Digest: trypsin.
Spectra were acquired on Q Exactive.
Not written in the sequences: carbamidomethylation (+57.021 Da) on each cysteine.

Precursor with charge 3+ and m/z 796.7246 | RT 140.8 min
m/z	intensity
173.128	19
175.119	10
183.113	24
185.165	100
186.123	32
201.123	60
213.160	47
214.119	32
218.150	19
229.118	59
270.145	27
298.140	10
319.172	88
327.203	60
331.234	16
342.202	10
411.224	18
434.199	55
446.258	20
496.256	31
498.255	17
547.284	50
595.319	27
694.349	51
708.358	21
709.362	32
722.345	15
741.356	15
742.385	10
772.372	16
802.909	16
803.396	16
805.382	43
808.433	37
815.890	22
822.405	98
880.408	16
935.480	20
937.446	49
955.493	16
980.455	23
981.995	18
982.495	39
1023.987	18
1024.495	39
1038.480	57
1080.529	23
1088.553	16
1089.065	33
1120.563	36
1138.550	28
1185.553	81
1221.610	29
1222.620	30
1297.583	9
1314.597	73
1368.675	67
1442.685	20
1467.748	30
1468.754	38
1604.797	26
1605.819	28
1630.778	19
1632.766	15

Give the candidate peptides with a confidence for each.
LDLSSLESTKEFTDQFIDSGR (99%)

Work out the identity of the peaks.
175.119 y1
201.123 a2
229.118 b2
319.172 y3
342.202 b3
411.224 b4-H2O
434.199 y4
498.255 b5-H2O
547.284 y5
694.349 y6
772.372 y13²⁺
805.382 y7-NH3
815.890 y14²⁺
822.405 y7
880.408 y15²⁺
937.446 y8
1023.987 y18²⁺
1024.495 y18²⁺ 13C
1038.480 y9
1080.529 y19²⁺
1185.553 y10
1314.597 y11
1442.685 y12
1630.778 y14